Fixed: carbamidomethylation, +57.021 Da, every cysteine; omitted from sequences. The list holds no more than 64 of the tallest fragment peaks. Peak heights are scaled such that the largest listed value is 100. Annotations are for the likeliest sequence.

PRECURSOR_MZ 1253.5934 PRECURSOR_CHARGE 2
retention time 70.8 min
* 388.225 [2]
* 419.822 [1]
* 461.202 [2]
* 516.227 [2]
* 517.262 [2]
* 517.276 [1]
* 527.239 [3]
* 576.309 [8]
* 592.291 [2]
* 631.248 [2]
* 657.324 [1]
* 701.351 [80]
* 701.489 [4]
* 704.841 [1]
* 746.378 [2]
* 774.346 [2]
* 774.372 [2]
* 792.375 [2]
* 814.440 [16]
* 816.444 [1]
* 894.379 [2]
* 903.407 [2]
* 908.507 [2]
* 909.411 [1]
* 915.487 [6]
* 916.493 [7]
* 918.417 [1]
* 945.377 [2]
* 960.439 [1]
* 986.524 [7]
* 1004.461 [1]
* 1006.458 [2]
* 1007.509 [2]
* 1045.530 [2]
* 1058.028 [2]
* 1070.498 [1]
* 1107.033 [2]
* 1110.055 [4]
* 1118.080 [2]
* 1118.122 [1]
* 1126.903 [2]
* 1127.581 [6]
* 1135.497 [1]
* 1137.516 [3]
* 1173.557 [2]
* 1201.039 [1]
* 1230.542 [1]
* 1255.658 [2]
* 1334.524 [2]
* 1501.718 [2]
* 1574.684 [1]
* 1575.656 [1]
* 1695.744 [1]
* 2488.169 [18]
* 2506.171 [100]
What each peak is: 388.225 = y4 | 517.276 = y5 | 576.309 = b5 | 701.351 = y7 | 774.372 = b7-H2O | 792.375 = b7 | 814.440 = y8 | 915.487 = y9 | 986.524 = y10 | 1006.458 = b9 | 1058.028 = y21 2+ | 1135.497 = b10 | 1574.684 = b15-NH3
Candidates:
1) YDILASEDVEGQEAATLPSEGGVR [0.90]
Modifications: none | Chemical formula: C106H168N28O42 | Calculated monoisotopic mass: 2505.1871 Da | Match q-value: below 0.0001 | Protein match: CD2 antigen cytoplasmic tail-binding protein 2 (CD2BP2, A0AAA9T3B8) | Order not fixed by the main ion series: Y1-I3, L4-A5, S6-E7, D8-V9, G11-A14, P18-S19, G21-R24

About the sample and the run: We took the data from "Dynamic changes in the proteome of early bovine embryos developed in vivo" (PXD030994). The sample was taken from Bos taurus. The sample: strain: Holstein (donor dams); material: pooled embryos; setting: developed in vivo; time: blastocyst. The protease used was trypsin. For these measurements the instrument was timsTOF Pro.